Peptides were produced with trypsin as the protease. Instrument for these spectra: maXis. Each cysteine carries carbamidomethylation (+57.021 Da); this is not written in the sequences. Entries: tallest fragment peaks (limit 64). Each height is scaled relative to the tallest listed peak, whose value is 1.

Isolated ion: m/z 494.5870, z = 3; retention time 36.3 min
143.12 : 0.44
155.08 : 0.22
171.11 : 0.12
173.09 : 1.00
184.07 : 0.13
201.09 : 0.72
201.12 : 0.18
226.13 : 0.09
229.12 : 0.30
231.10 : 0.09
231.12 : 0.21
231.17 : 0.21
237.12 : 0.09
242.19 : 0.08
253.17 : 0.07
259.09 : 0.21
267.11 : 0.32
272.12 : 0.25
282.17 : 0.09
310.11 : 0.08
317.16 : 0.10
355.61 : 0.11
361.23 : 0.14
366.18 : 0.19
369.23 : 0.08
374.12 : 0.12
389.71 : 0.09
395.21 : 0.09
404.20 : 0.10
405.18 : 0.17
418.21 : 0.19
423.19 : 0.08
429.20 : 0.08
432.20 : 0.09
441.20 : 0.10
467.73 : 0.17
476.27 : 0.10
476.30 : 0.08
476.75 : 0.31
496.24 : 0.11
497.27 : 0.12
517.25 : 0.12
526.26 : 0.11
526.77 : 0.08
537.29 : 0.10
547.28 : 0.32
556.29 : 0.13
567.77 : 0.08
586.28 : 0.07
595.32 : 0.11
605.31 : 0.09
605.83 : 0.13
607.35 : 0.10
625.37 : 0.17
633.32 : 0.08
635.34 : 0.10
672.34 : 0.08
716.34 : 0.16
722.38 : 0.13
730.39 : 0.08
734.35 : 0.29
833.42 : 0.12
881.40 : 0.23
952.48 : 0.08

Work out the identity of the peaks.
y2 +VL = 231.17 | y4 +HE = 497.27 | y5 +K = 625.37 | y9(2+) = 556.29 | y10(2+) +V = 605.83 | b2 +AE = 201.09 | b3 +A = 272.12 | y5-18 = 607.35 | y9-18(2+) = 547.28 | a2 = 173.09 | int. HEV = 366.18 | int. EED = 374.12 | int. KHE = 395.21 | int. EAVE = 429.20

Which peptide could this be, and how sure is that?
AEAVEEDIKHEVL
ID confidence: near certain, 98%
Other candidates: -

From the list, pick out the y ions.
y2, y4, y5, y9 and y10.

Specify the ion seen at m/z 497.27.
The peak at m/z 497.27 is the ion y4, which here means the last 4 residues (HEVL), charge 1+.

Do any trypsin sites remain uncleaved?
The count is 1, after K9.